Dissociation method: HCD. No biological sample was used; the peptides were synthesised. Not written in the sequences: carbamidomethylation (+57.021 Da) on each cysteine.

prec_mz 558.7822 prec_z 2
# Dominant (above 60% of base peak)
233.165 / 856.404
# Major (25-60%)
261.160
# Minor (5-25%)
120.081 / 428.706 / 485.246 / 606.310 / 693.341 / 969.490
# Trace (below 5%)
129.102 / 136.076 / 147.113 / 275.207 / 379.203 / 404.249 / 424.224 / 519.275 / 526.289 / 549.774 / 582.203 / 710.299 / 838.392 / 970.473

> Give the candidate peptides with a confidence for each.
FIYSSDEKK
ID confidence: secure

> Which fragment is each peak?
120.08 (immonium F), 129.10 (y(1)-H2O), 136.08 (immonium Y), 147.11 (y(1)), 233.17 (a(2)), 261.16 (b(2)), 275.21 (y(2)), 404.25 (y(3)), 424.22 (b(3)), 428.71 (y(7)++), 485.25 (y(8)++), 519.28 (y(4)), 549.77 (precursor-H2O++), 606.31 (y(5)), 693.34 (y(6)), 838.39 (y(7)-H2O), 856.40 (y(7)), 969.49 (y(8))

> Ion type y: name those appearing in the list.
y1, y2, y3, y4, y5, y6, y7 and y8.